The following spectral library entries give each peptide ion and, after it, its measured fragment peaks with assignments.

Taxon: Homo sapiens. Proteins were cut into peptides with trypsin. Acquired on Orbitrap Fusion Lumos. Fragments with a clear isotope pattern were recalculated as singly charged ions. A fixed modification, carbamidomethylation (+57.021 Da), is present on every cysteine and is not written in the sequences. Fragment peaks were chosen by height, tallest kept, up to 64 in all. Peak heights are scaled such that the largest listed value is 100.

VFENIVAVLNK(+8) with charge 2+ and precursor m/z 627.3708
110.071, 11;
114.080, 4;
115.394, 4;
120.081, 32 [Imm-F];
120.085, 3;
123.282, 4;
125.990, 4;
129.102, 15;
129.451, 4;
136.076, 13;
147.113, 5;
157.133, 9;
163.702, 5;
164.008, 5;
175.530, 5;
183.148, 6;
185.093, 6;
185.128, 11;
192.365, 5;
199.180, 6;
200.017, 5;
201.771, 5;
216.097, 9;
219.149, 22 [a2];
239.603, 7;
247.144, 7 [b2];
256.864, 6;
320.851, 6;
328.169, 7;
332.664, 5;
333.086, 10;
476.764, 7;
481.321, 10 [y4];
513.307, 11;
552.359, 11 [y5];
577.304, 8;
583.732, 20;
620.667, 12;
621.313, 13;
638.314, 9;
651.429, 33 [y6];
664.110, 7;
739.280, 8;
740.598, 11;
776.399, 17;
830.933, 8;
838.442, 9;
839.449, 19;
876.936, 8;
878.560, 16 [y8];
952.526, 14;
1007.597, 33 [y9];
1069.401, 14;
1154.672, 7 [y10];
1514.847, 54;
1649.874, 26;
1746.920, 100
P(correct): 99%

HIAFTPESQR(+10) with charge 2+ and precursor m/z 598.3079
110.071, 8 [Imm-H];
115.037, 2;
120.081, 2 [Imm-F];
129.102, 3;
136.076, 3;
137.117, 2;
147.914, 2;
147.932, 1;
147.957, 1;
147.966, 2;
147.976, 1;
147.984, 3;
147.992, 3;
148.001, 3;
148.010, 5;
148.019, 11;
148.038, 22;
148.048, 12;
148.057, 6;
148.065, 4;
148.074, 2;
148.083, 2;
148.092, 3;
148.100, 3;
148.109, 2;
148.126, 2;
183.114, 1;
185.128, 1 [y1];
199.072, 1;
215.139, 1;
223.156, 16 [a2];
251.151, 13 [b2];
253.542, 1;
304.178, 2 [b3-H2O];
319.174, 2;
351.628, 1;
357.069, 1;
469.255, 2 [b4];
496.783, 1;
509.281, 1;
545.771, 1;
554.881, 1;
558.267, 1;
563.637, 2;
574.487, 1;
588.759, 1;
589.485, 1;
593.526, 2;
593.990, 2;
617.576, 1;
626.318, 5 [y5];
715.360, 1;
725.625, 2;
726.295, 2;
727.365, 2 [y6];
754.972, 1;
831.339, 1;
874.440, 5 [y7];
945.474, 48 [y8];
967.504, 1;
984.529, 1;
1009.503, 1;
1058.558, 9 [y9];
1195.612, 100 [prec]
P(correct): 99%

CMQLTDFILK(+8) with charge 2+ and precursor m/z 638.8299
115.037, 3;
120.081, 4 [Imm-F];
129.102, 9;
130.086, 7;
137.116, 5 [y1-H2O];
147.113, 11;
155.127, 7 [y1];
199.108, 41;
199.180, 5;
200.139, 7;
201.123, 3;
215.139, 5;
216.080, 26;
218.150, 41;
227.102, 79;
227.175, 7;
230.113, 5;
239.162, 5;
264.084, 19 [a2];
268.211, 8 [y2];
272.439, 4;
292.078, 10 [b2];
333.177, 10;
340.187, 26;
358.175, 4;
381.295, 3 [y3];
420.137, 9 [b3];
423.225, 5;
441.233, 5;
477.236, 6;
480.245, 23;
513.353, 3;
569.293, 9;
579.314, 18;
586.318, 3;
621.314, 6;
630.859, 4;
643.393, 7 [y5];
680.344, 3;
690.353, 4;
697.352, 14;
707.373, 15;
710.432, 3;
744.438, 24 [y6];
778.413, 3;
796.416, 3;
797.426, 3;
800.926, 3;
818.407, 12;
835.430, 16;
839.531, 5;
846.486, 3;
857.523, 29 [y7];
936.478, 85;
968.557, 20 [y8-NH3];
985.581, 38 [y8];
1041.504, 4;
1049.561, 100;
1058.516, 15;
1178.604, 50;
1257.640, 30;
1276.659, 68 [prec];
1305.764, 13;
1429.723, 7
P(correct): 99%

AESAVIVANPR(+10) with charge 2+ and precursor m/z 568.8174
110.071, 8;
120.081, 6;
129.102, 6;
131.118, 8;
136.076, 15;
137.104, 6;
137.116, 12;
143.118, 7;
155.081, 4;
155.127, 14;
159.077, 5 [SA internal];
173.092, 13 [a2];
175.119, 7;
185.127, 17 [y1];
199.181, 4;
201.087, 16 [b2];
201.124, 6;
203.121, 4;
223.155, 5;
231.117, 5;
242.150, 7;
251.150, 6;
258.145, 5 [SAV internal];
268.211, 16;
270.109, 8 [b3-H2O];
274.119, 5;
282.180, 14 [y2];
302.114, 23;
341.146, 12 [b4-H2O];
351.188, 5;
357.176, 6;
359.156, 9 [b4];
396.223, 8 [y3];
451.224, 5;
454.292, 9;
458.224, 8 [b5];
467.261, 20 [y4];
499.289, 4;
540.315, 4;
560.292, 4;
566.329, 44 [y5];
603.243, 4;
619.323, 5;
624.309, 10;
662.351, 4;
668.374, 7;
678.414, 5;
679.413, 100 [y6];
740.312, 3;
749.381, 11;
778.481, 33 [y7];
781.454, 4;
821.409, 6;
836.411, 12;
880.464, 3;
886.418, 4;
896.485, 43;
905.429, 5;
906.439, 13;
936.552, 36 [y9];
937.464, 16;
954.434, 4;
1024.504, 5;
1103.580, 12
P(correct): 99%

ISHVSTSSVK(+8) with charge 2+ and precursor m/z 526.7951
110.071, 12 [Imm-H];
129.102, 6;
137.103, 5;
137.116, 13 [y1-H2O];
155.127, 15 [y1];
159.076, 5;
173.128, 3 [a2];
185.127, 7;
187.071, 10;
201.123, 4 [b2];
209.139, 3 [HV-CO internal];
223.155, 8;
225.098, 8 [SH internal];
237.135, 4 [HV internal];
251.150, 20;
258.108, 13;
298.212, 9;
320.172, 7 [b3-H2O];
329.145, 11;
338.182, 16 [b3];
342.129, 3;
346.224, 3;
364.234, 3;
413.167, 7;
413.199, 3;
417.731, 3 [y8-H2O++];
425.234, 4;
426.200, 3;
437.250, 8 [b4];
454.157, 12;
464.261, 3;
474.275, 3;
477.291, 9;
495.705, 2;
517.725, 7;
517.790, 9 [prec-H2O++];
518.215, 3;
524.307, 9;
577.345, 4;
590.372, 3;
609.246, 3;
616.340, 37 [y6];
625.344, 21;
715.408, 42 [y7];
722.318, 3;
724.412, 20;
728.394, 4;
781.384, 4 [b8-H2O];
795.449, 19;
810.403, 3;
810.486, 8;
811.303, 3;
852.467, 89 [y8];
866.486, 13;
880.455, 3 [b9-H2O];
898.332, 3;
914.449, 3;
916.490, 3;
921.489, 6 [y9-H2O];
939.499, 61 [y9];
947.482, 10;
979.520, 34;
1008.421, 9;
1052.579, 100 [prec]
P(correct): 99%

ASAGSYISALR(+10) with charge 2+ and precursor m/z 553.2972
110.071, 6;
113.071, 3;
113.456, 3;
113.936, 3;
120.081, 12;
127.936, 4;
128.927, 4;
129.102, 10;
131.081, 17 [a2];
136.076, 15 [Imm-Y];
139.059, 4;
140.435, 4;
145.960, 6;
147.450, 5;
149.575, 4;
155.127, 6;
159.077, 18 [b2];
167.647, 4;
170.751, 5;
178.255, 5;
185.128, 8 [y1];
185.165, 17;
210.110, 11;
212.103, 17 [b3-H2O];
222.086, 6;
223.108, 6;
239.095, 6;
240.856, 6;
249.035, 5;
252.180, 9;
264.718, 5;
265.430, 5;
272.009, 6;
282.416, 5;
283.144, 9;
313.637, 5;
337.165, 5;
369.248, 11 [y3];
374.168, 7 [b5];
434.799, 6;
439.889, 6;
456.281, 36 [y4];
516.945, 8;
535.287, 6;
544.789, 6 [prec-NH3++];
545.471, 6;
547.610, 6;
569.365, 60 [y5];
616.300, 7;
700.341, 6;
732.430, 53 [y6];
790.872, 6;
796.456, 14;
802.289, 6;
819.460, 36 [y7];
876.482, 100 [y8];
879.513, 6;
893.482, 16;
947.519, 66 [y9];
991.518, 19;
992.522, 20
P(correct): 99%